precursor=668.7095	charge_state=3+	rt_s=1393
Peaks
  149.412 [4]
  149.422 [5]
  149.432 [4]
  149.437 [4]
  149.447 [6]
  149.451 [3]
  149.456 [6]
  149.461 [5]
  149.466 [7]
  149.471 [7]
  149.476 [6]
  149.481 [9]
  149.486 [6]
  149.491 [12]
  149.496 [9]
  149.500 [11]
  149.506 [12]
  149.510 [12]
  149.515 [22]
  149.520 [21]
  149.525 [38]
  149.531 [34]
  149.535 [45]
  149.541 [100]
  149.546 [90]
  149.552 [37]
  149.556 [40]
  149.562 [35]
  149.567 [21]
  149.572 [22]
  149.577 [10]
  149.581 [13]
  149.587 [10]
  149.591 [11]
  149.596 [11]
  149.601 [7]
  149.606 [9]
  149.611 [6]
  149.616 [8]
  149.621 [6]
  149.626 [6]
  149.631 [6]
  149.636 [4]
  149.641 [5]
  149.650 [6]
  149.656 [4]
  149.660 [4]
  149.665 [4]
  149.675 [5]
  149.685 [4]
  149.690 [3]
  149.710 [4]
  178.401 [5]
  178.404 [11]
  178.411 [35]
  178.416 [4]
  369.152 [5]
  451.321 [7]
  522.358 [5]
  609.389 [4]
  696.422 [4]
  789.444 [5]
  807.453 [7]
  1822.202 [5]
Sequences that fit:
  [+304.2071]-NSSLTLTGETSSAK[+304.2071] (strong, 90%)
Calculated mass: 2003.1032 Da
Mass error: +1.7 ppm
Organism: Homo sapiens
Measured neutral mass: 2003.107 Da
Order not fixed by the main ion series: N1-T5, L6-T10
Ion assignments: y1 (451.321), y2 (522.358), y3 (609.389), y4 (696.422), b5-18 (789.444), b5 (807.453)

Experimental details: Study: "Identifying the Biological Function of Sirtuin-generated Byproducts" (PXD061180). In terms of species, the sample is from Homo sapiens. The sample: strain: HCT116; material: cell lysate; extract: soluble fraction after 48-58 °C heat gradient; multiplexed treatments: water control, O-acetyl-ADP-ribose, ADP-ribose, nicotinamide, NAD, AMP (1 mM each). enzyme=trypsin. Instrument: Orbitrap Fusion Lumos; fragmentation: HCD.